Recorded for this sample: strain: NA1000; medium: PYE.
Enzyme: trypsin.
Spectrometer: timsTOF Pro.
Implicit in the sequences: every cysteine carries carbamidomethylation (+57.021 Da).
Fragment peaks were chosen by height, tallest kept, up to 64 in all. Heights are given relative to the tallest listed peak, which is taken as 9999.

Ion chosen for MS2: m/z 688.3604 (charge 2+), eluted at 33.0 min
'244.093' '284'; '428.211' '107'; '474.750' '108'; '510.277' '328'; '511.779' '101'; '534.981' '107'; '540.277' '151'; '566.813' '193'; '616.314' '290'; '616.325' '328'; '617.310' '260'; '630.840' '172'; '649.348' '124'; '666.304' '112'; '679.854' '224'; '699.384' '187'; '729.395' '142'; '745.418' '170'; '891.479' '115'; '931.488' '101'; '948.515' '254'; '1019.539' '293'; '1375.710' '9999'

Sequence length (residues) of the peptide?
It contains 13 residues.

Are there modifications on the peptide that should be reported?
None to report.

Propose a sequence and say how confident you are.
DGALAGFKPSAWR
Confidence in the match: high

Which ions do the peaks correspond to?
b3 = 244.093; b5 = 428.211; y8(2+) = 474.750; y9(2+) = 510.277; y10(2+) = 566.813; y5 = 616.325; y12(2+) = 630.840; precursor-NH3(2+) = 679.854; y7 = 891.479; y8-NH3 = 931.488; y8 = 948.515; y9 = 1019.539; precursor = 1375.710

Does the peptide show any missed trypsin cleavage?
It has none.

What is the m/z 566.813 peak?
The peak at m/z 566.813 is the ion y10(2+), which here means the last 10 residues (LAGFKPSAWR), charge 2+.

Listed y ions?
y5, y7, y8, y9, y10 and y12.